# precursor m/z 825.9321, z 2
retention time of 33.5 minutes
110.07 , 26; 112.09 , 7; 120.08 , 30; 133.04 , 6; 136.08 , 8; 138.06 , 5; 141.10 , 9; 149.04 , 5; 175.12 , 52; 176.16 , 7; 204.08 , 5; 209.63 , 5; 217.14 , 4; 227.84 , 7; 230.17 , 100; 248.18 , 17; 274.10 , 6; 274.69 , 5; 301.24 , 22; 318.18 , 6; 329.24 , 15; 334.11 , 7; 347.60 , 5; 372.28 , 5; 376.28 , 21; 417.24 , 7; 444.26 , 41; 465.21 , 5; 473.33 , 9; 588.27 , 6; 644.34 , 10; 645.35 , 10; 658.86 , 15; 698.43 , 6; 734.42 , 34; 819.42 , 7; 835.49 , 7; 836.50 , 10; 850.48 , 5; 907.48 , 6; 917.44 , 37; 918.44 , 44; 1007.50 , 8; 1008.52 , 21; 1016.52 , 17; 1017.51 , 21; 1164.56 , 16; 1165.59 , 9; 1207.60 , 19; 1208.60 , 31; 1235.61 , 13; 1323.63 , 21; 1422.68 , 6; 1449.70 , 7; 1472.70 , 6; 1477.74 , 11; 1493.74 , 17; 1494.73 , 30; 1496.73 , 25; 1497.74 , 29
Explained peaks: {"175.12": "y1+ +R", "417.24": "y3+ +IE", "734.42": "y6+ +VFA", "1007.50": "y9+ +TGD", "1207.60": "y11+ +AE", "329.24": "b1+ +[TMT6plex]-V", "444.26": "b2+ +D", "644.34": "b4+ +AE", "917.44": "b7+ +TGD", "1016.52": "b8+ +V", "301.24": "a1+", "274.10": "internal TGD", "318.18": "internal VFA", "112.09": "imm R-NH3", "120.08": "imm F", "230.17": "tag ion", "1017.51": "b8+ M+1"}
Sequence: [TMT6plex]-VDAETGDVFAIER (99%)
Modifications: a TMT 6/10/11-plex tag on the N-terminus | Monoisotopic mass: 1649.8464 Da | Share of listed intensity explained: 45% | Bonds covered: 7 of 12 | From protein: Cadherin-5 (CDH5, P33151) | Residues: 95-107 | Measured neutral mass: 1649.850 Da | Stretches of unproven order: A3-E4, T5-D7, F9-A10, I11-E12

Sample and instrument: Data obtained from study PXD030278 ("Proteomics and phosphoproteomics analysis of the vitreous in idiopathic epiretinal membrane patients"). organism=Homo sapiens. Conditions of this sample: material: vitreous humor. The sample was digested using trypsin. The mass spectrometer used was Orbitrap Exploris 480, with HCD as the fragmentation method.